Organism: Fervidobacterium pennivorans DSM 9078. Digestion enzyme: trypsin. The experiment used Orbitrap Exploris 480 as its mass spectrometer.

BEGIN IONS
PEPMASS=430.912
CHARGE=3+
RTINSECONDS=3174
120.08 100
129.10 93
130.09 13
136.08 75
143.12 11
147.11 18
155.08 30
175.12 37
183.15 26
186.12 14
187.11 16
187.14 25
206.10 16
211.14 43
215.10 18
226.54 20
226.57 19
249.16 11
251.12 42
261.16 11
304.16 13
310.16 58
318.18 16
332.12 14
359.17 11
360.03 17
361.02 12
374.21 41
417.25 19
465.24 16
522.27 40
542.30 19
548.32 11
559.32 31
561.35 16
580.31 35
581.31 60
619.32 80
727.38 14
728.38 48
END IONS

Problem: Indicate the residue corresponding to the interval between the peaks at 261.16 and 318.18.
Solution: The interval measures 57.02 and matches glycine (G), residue mass 57.02.

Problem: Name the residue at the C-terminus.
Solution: Lysine, K.

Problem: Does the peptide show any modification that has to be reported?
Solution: No modification to report.

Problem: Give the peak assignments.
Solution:
147.11 y1 +K
261.16 y2 +N
318.18 y3 +G
465.24 y4 +F
522.27 y5 +G
619.32 y6 +P
310.16 y6(2+)
186.12 b2 +GK
559.32 b5 +PLY
129.10 y1-H2O
130.09 y1-NH3
542.30 b5-NH3
155.08 internal-PG
183.15 internal-PL-CO
211.14 internal-PL
359.17 internal-PGFG
374.21 internal-PLY
120.08 Imm-F
136.08 Imm-Y

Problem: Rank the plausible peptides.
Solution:
  GKPLYIPGFGNK, confident, 99%

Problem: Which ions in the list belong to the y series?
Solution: y1, y2, y3, y4, y5 and y6.

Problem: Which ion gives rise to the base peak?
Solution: What appears at m/z 120.08 is Imm-F, namely the immonium ion of phenylalanine.

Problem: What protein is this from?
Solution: Short-chain dehydrogenase (Ferpe_0626, H9UB62), residues 222 to 233.

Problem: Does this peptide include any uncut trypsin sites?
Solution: None present.